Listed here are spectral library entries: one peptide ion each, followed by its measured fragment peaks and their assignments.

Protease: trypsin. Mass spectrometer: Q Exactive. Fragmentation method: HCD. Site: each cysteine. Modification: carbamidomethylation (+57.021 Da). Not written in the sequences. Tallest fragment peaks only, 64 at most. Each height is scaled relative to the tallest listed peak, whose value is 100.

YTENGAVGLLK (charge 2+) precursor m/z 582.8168
peak 84.04 / 4 imm E-H2O
peak 84.08 / 7 imm K-NH3
peak 86.10 / 16 imm L/I
peak 91.05 / 7
peak 91.93 / 2
peak 102.06 / 7 imm E
peak 119.05 / 5
peak 120.08 / 2
peak 129.10 / 11 y1-H2O
peak 130.09 / 7 y1-NH3
peak 136.08 / 100 imm Y
peak 147.04 / 2
peak 147.11 / 15 y1
peak 168.07 / 1
peak 168.17 / 1
peak 171.11 / 1 internal AV
peak 175.09 / 2
peak 185.09 / 2
peak 192.10 / 45
peak 202.09 / 5
peak 203.10 / 9 internal TE-CO
peak 213.09 / 4 internal TE-H2O
peak 219.11 / 2
peak 226.08 / 3 internal EN-H2O
peak 228.13 / 1 internal GAV
peak 230.08 / 8
peak 231.10 / 6 internal TE
peak 237.12 / 44 a2
peak 242.19 / 2 y2-H2O
peak 243.11 / 4 internal NGA
peak 244.09 / 1 internal EN
peak 247.11 / 21 b2-H2O
peak 260.20 / 10 y2
peak 265.12 / 14 b2
peak 270.18 / 3 internal VGL
peak 283.10 / 3
peak 309.12 / 3
peak 327.13 / 1
peak 337.11 / 1
peak 342.18 / 2 internal NGAV
peak 354.14 / 3
peak 355.12 / 2
peak 370.24 / 2
peak 372.15 / 1 internal ENGA
peak 373.28 / 3 y3
peak 376.15 / 4 b3-H2O
peak 382.17 / 2
peak 398.24 / 2
peak 430.30 / 20 y4
peak 453.21 / 1
peak 495.26 / 3
peak 510.23 / 3
peak 511.21 / 2
peak 529.37 / 10 y5
peak 600.41 / 4 y6
peak 624.30 / 2
peak 657.43 / 12 y7
peak 754.45 / 2 y8-NH3
peak 771.47 / 17 y8
peak 882.50 / 5 y9-H2O
peak 883.49 / 4 y9-NH3
peak 900.51 / 17 y9
peak 984.54 / 2 y10-NH3
peak 1001.56 / 9 y10
Confidence in the match: very high